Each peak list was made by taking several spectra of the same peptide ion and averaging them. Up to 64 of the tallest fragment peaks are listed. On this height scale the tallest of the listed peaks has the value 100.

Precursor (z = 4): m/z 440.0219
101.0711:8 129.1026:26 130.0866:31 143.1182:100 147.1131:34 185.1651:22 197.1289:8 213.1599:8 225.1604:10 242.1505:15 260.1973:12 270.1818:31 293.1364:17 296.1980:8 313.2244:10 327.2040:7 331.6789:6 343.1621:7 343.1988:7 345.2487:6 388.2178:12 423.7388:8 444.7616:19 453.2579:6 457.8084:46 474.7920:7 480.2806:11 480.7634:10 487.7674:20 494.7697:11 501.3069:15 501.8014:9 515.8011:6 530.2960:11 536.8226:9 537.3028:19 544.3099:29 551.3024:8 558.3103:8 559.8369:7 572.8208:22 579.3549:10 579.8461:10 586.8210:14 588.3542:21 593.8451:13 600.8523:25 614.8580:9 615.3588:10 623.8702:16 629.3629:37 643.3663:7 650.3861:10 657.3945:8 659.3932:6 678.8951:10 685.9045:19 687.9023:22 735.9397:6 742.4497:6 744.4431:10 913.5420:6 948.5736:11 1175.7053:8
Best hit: VAVLGAAGGIGQALALLLK, carrying a sodium ion in place of a proton (+21.982 Da) at an undetermined site - 90%
From protein: Malate dehydrogenase (mdh, P61889)
Fragment annotation: 101.0711 [imm(Q)]; 143.1182 [a2]; 242.1505 [int LGA]; 270.1818 [b3]; 474.7920 [y9++]; 559.8369 [y11++]; 579.8461 [y12-NH3++]; 588.3542 [y12++]; 615.3588 [y13-NH3++]; 623.8702 [y13++]; 659.3932 [y14++]; 687.9023 [y15++]; 735.9397 [y16-NH3++]; 744.4431 [y16++]; 948.5736 [y9]; 1175.7053 [y12]

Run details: Sample organism: Escherichia coli. Tandem mass spectra were obtained by HCD.